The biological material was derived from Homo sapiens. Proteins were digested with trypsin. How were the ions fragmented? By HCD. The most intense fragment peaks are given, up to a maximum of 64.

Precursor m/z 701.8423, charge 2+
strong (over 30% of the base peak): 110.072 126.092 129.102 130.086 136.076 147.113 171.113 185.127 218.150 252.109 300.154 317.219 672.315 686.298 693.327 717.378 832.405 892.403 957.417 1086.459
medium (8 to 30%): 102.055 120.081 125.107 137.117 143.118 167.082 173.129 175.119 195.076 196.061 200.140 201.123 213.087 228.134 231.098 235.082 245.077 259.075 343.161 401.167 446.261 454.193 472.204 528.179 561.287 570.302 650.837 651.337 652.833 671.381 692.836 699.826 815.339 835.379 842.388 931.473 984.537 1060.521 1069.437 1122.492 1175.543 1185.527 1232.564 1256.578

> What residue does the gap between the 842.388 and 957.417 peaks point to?
Spacing 115.029 -> aspartate (D), residue mass 115.027.

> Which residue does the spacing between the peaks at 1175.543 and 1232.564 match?
The residue matching the gap of 57.021 is glycine (G), residue mass 57.021.

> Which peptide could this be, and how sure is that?
1. (+42.01)-KGDEVDGVDEVAK | 0.99

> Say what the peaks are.
129.102 y1-18 | 218.150 y2 | 693.327 prec-17^2+ | 147.113 y1 | 1086.459 b10 | 832.405 y8 | 717.378 y7 | 130.086 y1-17 | 300.154 int. EVA | 957.417 b9 | 171.113 b1 | 686.298 b6 | 317.219 y3 | 1232.564 y12 | 102.055 immonium E | 446.261 y4 | 343.161 b3 | 200.140 a2 | 931.473 y9 | 692.836 prec-18^2+ | 245.077 int. DE | 1060.521 y10 | 201.123 y2-17 | 228.134 b2 | 842.388 b8 | 1185.527 b11 | 1175.543 y11 | 472.204 b4 | 561.287 y5 | 454.193 b4-18 | 143.118 a1 | 1069.437 b10-17 | 401.167 int. GDEV

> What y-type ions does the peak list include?
y1, y2, y3, y4, y5, y7, y8, y9, y10, y11 and y12.

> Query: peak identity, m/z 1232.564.
The peak at m/z 1232.564 belongs to y12, i.e. the last 12 residues (GDEVDGVDEVAK), charge 1+.

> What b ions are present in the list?
b1, b2, b3, b4, b6, b8, b9, b10 and b11.

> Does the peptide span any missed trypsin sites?
Cleavage was missed after K1, for a total of 1.